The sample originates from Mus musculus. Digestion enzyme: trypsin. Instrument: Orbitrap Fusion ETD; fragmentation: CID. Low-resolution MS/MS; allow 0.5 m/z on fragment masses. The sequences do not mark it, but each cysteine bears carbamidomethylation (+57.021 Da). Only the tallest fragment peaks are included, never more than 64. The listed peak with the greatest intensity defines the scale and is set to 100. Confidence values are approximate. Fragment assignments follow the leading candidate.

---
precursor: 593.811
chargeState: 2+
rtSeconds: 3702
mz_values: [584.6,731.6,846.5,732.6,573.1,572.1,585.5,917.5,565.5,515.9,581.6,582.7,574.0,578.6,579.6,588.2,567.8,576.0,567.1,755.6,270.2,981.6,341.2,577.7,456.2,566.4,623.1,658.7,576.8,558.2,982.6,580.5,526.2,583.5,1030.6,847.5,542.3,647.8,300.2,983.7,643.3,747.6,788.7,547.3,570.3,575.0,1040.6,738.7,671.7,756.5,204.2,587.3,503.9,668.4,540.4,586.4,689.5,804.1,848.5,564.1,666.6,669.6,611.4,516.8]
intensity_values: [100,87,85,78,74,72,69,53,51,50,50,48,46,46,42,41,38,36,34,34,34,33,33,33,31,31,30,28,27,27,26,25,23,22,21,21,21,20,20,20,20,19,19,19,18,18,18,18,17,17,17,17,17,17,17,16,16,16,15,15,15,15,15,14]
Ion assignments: 731.6 y6 | 846.5 y7 +D | 917.5 y8 +A | 1030.6 y9 +L | 515.9 y9++ | 270.2 b2 +[+43.0058]-IL | 341.2 b3 +A | 456.2 b4 +D | 1040.6 b9 | 584.6 p-H2O++ | 847.5 y7 isotope
Possible peptides:
  [+43.0058]-ILADPLDQMK [likely]
Neutral mass: 1185.607 Da